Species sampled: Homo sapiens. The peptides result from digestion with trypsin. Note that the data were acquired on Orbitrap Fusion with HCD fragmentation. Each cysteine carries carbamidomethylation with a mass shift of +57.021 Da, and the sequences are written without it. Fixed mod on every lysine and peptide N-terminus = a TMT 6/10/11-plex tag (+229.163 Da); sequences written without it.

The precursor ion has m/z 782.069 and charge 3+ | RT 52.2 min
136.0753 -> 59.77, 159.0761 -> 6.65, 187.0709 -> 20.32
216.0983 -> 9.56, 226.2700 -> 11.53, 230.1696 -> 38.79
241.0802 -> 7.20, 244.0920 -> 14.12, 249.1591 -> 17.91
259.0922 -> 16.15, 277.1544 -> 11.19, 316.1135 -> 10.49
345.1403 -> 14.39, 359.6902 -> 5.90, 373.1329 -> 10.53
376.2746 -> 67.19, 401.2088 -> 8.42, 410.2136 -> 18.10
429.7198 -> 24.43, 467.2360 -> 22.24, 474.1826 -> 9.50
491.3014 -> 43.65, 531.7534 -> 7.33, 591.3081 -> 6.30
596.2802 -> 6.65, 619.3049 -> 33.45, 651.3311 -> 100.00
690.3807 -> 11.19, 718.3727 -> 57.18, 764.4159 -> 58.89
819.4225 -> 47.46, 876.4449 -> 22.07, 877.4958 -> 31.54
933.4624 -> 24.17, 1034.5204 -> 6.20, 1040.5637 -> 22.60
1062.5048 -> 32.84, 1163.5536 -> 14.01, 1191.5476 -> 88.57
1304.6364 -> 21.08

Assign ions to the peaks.
Y immonium = 136.08, int TG = 159.08, int GE = 187.07, int TGG = 216.10, cleaved tag = 230.17, int EE-H2O = 241.08, int GGE = 244.09, int IY-CO = 249.16, int EE = 259.09, int IY = 277.15, int GEE = 316.11, int TGGE = 345.14, int GGEE = 373.13, y1 = 376.27, y2 = 491.30, a4 = 591.31, b4 = 619.30, y3 = 651.33, a5 = 690.38, b5 = 718.37, y4 = 764.42, b6 = 819.42, b7 = 876.44, y5 = 877.50, b8 = 933.46, y6 = 1040.56, b9 = 1062.50, a10 = 1163.55, b10 = 1191.55, b11 = 1304.64

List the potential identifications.
TAGCVTGGEEIYLLCDK - 99%

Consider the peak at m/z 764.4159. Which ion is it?
The ion at m/z 764.4159 is y4, corresponding to the last 4 residues (LCDK), charge 1+.

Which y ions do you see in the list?
y1, y2, y3, y4, y5 and y6.

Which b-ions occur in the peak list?
b4, b5, b6, b7, b8, b9, b10 and b11.